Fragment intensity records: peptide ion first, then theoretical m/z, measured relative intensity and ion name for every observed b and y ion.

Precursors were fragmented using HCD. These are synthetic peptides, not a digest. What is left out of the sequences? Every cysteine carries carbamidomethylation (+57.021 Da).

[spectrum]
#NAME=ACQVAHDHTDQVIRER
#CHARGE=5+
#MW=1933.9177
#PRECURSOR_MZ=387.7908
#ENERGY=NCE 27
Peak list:
175.1190(37%) [y1]
232.0750(19%) [b2]
287.1770(6%) [y4(2+)]
304.1616(5%) [y2]
336.7112(9%) [y5(2+)]
360.1336(8%) [b3]
385.2073(22%) [y9(3+)]
400.7405(89%) [y6(2+)]
423.5496(22%) [y10(3+)]
458.2540(50%) [y7(2+)]
459.2020(8%) [b4]
460.2627(6%) [y3]
469.2359(100%) [y11(3+)]
492.9149(93%) [y12(3+)]
508.7778(77%) [y8(2+)]
525.9377(69%) [y13(3+)]
530.2391(4%) [b5]
577.3073(80%) [y9(2+)]
634.8207(65%) [y10(2+)]
703.3502(15%) [y11(2+)]
738.8688(4%) [y12(2+)]
1016.5483(4%) [y8]

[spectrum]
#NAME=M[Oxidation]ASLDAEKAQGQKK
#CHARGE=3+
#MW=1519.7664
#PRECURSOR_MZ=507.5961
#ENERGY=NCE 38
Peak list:
147.1128(50%) [y1]
219.0798(75%) [b2]
275.2078(35%) [y2]
294.6768(2%) [y5(2+)]
306.1118(13%) [b3]
330.1954(11%) [y6(2+)]
394.2429(36%) [y7(2+)]
403.2664(5%) [y3]
458.7642(15%) [y8(2+)]
460.2878(54%) [y4]
494.2827(66%) [y9(2+)]
534.2228(3%) [b5]
551.7962(90%) [y10(2+)]
588.3464(33%) [y5]
608.3383(37%) [y11(2+)]
651.8542(57%) [y12(2+)]
659.3835(100%) [y6]
687.3728(24%) [y13(2+)]
787.4785(35%) [y7]
916.5211(16%) [y8]
987.5582(12%) [y9]
1102.5851(18%) [y10]
1215.6692(1%) [y11]

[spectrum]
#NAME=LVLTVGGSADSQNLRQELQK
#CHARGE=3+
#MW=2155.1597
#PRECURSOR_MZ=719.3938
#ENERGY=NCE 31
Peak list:
147.1128(7%) [y1]
213.1598(66%) [b2]
275.1714(8%) [y2]
326.2438(12%) [b3]
388.2554(6%) [y3]
427.2915(10%) [b4]
517.2980(2%) [y4]
526.3599(1%) [b5]
622.3413(10%) [y10(2+)]
645.3566(2%) [y5]
679.8548(3%) [y11(2+)]
715.3734(6%) [y12(2+)]
758.8893(8%) [y13(2+)]
787.4001(19%) [y14(2+)]
801.4577(4%) [y6]
815.9108(100%) [y15(2+)]
865.4450(41%) [y16(2+)]
914.5418(2%) [y7]
915.9689(40%) [y17(2+)]
972.5109(31%) [y18(2+)]
1028.5847(2%) [y8]
1156.6433(2%) [y9]
1243.6753(4%) [y10]
1358.7023(2%) [y11]